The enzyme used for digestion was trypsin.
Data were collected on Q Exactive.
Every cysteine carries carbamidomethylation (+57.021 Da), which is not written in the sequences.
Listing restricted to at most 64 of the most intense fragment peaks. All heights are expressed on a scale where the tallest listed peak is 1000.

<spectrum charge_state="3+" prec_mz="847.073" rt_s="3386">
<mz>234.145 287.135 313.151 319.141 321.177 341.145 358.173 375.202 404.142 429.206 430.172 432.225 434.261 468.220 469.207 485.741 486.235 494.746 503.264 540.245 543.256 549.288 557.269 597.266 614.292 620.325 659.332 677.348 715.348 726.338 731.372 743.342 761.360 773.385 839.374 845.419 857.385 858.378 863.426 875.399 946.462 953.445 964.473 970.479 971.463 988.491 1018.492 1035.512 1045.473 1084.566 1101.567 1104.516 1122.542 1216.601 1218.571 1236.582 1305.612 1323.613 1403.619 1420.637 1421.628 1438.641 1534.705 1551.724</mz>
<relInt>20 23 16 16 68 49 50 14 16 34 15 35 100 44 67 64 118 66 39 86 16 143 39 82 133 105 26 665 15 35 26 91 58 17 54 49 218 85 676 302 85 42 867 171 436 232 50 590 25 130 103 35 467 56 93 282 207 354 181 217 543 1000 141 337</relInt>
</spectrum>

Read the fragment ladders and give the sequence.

The precursor appears at m/z 847.073 with charge 3+; its neutral mass is 2538.197 Da.

Starting from water plus a proton (19.018), the y series reads from the C-terminus:
y2 234.145: +215.127 = possibly K + S
y3 321.177: +87.032 = S
y4 434.261: +113.084 = L/I
y5 549.288: +115.027 = D
y6 620.325: +71.037 = A
y7 677.348: +57.023 = G
y8 863.426: +186.078 = W
y9 964.473: +101.047 = T
y10 1035.512: +71.039 = A
y11 1122.542: +87.030 = S
y12 1236.582: +114.040 = N
y13 1323.613: +87.031 = S
y14 1438.641: +115.028 = D
y15 1551.724: +113.083 = L/I
The last y ion falls 987.48 short of MH+, which corresponds to unidentified residues

From the N-terminus, the b series, with one proton (1.007) as its origin:
b 287.135: +286.128 = unidentified residues
b 358.173: +71.038 = A
b 486.235: +128.062 = Q
b 557.269: +71.034 = A
b 614.292: +57.023 = G
b 761.360: +147.068 = F
b 875.399: +114.039 = N
b 988.491: +113.092 = L/I
b 1101.567: +113.076 = L/I
b 1216.601: +115.034 = D

From these steps alone: [286.128 Da]AQAGFNLLDSNSATWGADLS[215.127 Da]. L stands for leucine or isoleucine, which have the same mass.

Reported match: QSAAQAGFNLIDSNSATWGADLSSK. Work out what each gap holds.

The gap of 286.128 is QSA, calculated 286.128.
The gap of 215.127 is SK, calculated 215.127.
The whole peptide comes to 2538.199 Da, against 2538.197 measured.

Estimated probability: 99%
Assignments: y2 = 234.145; b3 = 287.135; internal-GFN = 319.141; y3 = 321.177; b4-17 = 341.145; b4 = 358.173; internal-FNL = 375.202; internal-DSNS = 404.142; internal-WGAD = 430.172; internal-GFNL = 432.225; y4 = 434.261; b5-18 = 468.220; b5-17 = 469.207; b5 = 486.235; b6-17 = 540.245; y5 = 549.288; b6 = 557.269; b7-17 = 597.266; b7 = 614.292; y6 = 620.325; y7-18 = 659.332; y7 = 677.348; b8-18 = 743.342; b8 = 761.360; y8-18 = 845.419; b9-18 = 857.385; b9-17 = 858.378; y8 = 863.426; b9 = 875.399; y9-18 = 946.462; y9 = 964.473; b10-18 = 970.479; b10-17 = 971.463; b10 = 988.491; y10-17 = 1018.492; y10 = 1035.512; b11 = 1101.567; y11 = 1122.542; b12 = 1216.601; y12-18 = 1218.571; y12 = 1236.582; y13-18 = 1305.612; y13 = 1323.613; y14-18 = 1420.637; y14-17 = 1421.628; y14 = 1438.641; y15-17 = 1534.705; y15 = 1551.724